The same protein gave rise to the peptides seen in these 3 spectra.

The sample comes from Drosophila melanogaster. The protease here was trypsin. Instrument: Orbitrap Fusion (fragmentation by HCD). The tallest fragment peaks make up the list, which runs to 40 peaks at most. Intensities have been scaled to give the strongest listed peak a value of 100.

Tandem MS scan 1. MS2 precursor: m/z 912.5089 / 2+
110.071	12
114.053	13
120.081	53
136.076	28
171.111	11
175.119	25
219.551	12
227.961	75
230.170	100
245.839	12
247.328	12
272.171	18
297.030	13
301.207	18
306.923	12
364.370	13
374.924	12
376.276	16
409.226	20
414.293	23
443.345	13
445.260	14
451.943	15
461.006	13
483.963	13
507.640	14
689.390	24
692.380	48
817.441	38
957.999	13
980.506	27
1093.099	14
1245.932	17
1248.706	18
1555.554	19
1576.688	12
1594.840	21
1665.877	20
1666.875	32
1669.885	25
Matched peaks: 175.12 y1 +R | 272.17 y2 +P | 1248.71 y10 | 445.26 b2 +(tmt)-SQ | 689.39 b4 +ML | 817.44 b5 +Q | 980.51 b6 +Y | 120.08 Imm-F | 136.08 Imm-Y | 230.17 whole tag
Leading candidate: (tmt)-SQMLQYVFNLVPR (confidence 0.99)

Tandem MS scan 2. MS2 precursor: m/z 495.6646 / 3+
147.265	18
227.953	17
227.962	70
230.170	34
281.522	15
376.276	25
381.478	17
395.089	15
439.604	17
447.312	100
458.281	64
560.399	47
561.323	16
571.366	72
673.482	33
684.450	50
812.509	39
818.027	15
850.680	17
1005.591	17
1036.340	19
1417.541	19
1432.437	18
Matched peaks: 376.28 y1 +K(tmt) | 447.31 y2 +A | 560.40 y3 +L | 673.48 y4 +L | 458.28 b2 +(tmt)-VE | 571.37 b3 +L | 684.45 b4 +L | 812.51 b5 +Q | 230.17 whole tag
Leading candidate: (tmt)-VELLQLLAK(tmt) (confidence 0.99)

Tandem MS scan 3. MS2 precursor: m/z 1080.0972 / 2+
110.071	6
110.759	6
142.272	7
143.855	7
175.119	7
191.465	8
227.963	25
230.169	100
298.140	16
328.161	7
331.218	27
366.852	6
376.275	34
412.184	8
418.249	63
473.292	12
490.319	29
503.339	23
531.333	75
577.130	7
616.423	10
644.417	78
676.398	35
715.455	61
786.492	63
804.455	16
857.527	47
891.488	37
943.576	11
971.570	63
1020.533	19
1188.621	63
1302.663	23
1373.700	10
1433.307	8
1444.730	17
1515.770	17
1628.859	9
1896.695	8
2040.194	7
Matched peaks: 376.28 y1 +K(tmt) | 490.32 y2 +N | 676.40 y3 +W | 804.46 y4 +Q | 891.49 y5 +S | 1020.53 y6 +E | 1188.62 y8 +PA | 1302.66 y9 +N | 1373.70 y10 +A | 1444.73 y11 +A | 1515.77 y12 +A | 1628.86 y13 +L | 331.22 b1 +(tmt)-T | 418.25 b2 +S | 531.33 b3 +I | 644.42 b4 +L | 715.46 b5 +A | 786.49 b6 +A | 857.53 b7 +A | 971.57 b8 +N | 473.29 y2-17 | 503.34 a3 | 616.42 a4 | 943.58 a8 | 298.14 int(PAE) | 328.16 int(AAAN) | 412.18 int(NPAE) | 230.17 whole tag
Leading candidate: (tmt)-TSILAAANPAESQWNK(tmt) (confidence 0.99)

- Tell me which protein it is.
  DNA replication licensing factor MCM4 (dpa, Q26454).

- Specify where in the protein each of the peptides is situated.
  VELLQLLAK (448-456), SQMLQYVFNLVPR (519-531), TSILAAANPAESQWNK (613-628).

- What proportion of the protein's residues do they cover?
  Of the 866 residues in the protein, the peptides cover 38, or 4%.